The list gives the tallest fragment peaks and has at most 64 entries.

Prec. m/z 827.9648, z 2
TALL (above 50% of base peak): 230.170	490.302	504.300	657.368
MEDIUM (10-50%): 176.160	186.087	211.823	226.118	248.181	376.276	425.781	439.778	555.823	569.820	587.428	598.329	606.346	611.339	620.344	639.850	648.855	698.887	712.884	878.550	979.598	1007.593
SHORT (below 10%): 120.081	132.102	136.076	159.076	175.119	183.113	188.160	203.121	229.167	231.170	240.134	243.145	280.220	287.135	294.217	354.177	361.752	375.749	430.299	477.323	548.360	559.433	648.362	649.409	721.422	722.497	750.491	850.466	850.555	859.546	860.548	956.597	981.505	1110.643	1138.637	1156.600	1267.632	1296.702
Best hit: (+229.16)-K(+229.16)YQEMTGQVL
Confidence in the match: 99%
Modified residues: a TMT 6/10/11-plex tag on the N-terminus and a TMT 6/10/11-plex tag on K1
Elemental formula: C68[13C]8H125N15[15N]2O21S
Calculated mass: 1653.9166 Da
Precursor mass error: -0.9 ppm
Bonds covered: 9 of 9
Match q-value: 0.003
Protein's organism: Mus musculus
Precursor neutral mass: 1653.915 Da
Explained peaks:
y1	132.10
Y immonium	136.08
intact tag	230.17
y2	231.17
TGQ internal	287.14
a1	559.43
b5++	569.82
b1	587.43
b6-H2O++	611.34
b6++	620.34
b7-H2O++	639.85
b7++	648.86
b8++	712.88
a2	722.50
b2	750.49
a3	850.56
b3	878.55
a4	979.60
b4	1007.59
a5	1110.64
b5	1138.64
b7	1296.70

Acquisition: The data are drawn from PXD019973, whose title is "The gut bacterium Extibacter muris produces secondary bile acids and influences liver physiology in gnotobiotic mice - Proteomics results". The sample analysed here came from Mus musculus. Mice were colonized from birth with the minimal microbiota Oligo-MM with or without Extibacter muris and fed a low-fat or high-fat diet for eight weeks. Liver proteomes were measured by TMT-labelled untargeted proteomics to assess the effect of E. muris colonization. Experimental condition: material: liver. Proteins were subjected to digestion with trypsin. Instrument: Q Exactive HF.